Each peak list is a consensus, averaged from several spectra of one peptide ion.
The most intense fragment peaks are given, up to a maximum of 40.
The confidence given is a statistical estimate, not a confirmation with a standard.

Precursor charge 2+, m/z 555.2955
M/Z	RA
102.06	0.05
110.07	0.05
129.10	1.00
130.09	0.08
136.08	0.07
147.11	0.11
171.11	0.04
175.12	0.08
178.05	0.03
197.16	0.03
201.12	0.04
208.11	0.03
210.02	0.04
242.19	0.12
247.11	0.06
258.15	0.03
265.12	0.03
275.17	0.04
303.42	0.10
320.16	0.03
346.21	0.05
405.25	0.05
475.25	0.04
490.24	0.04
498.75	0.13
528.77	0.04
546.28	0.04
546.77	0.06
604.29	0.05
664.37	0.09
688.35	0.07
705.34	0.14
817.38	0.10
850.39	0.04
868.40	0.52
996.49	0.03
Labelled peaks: 147.11 y1 +K | 275.17 y2 +Q | 346.21 y3 +A | 475.25 y4 +E | 604.29 y5 +E | 705.34 y6 +T | 868.40 y7 +Y | 996.49 y8 +K | 498.75 y8^2+ | 242.19 b2 +LK | 405.25 b3 +Y | 129.10 y1-H2O | 130.09 y1-NH3 | 258.15 y2-NH3 | 850.39 y7-H2O | 490.24 y8-NH3^2+ | 247.11 internal YT-H2O | 265.12 internal YT | 102.06 imm. E | 136.08 imm. Y
Peptide matches:
  LKYTEEAQK	almost certain, 99%
Modified residues: none
Monoisotopic mass: 1108.5764 Da
Explained intensity: 75%
Bonds covered: 8 of 8
Order not shown by the fragments: none

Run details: This sample is of Escherichia coli origin. Method used for fragmentation: HCD.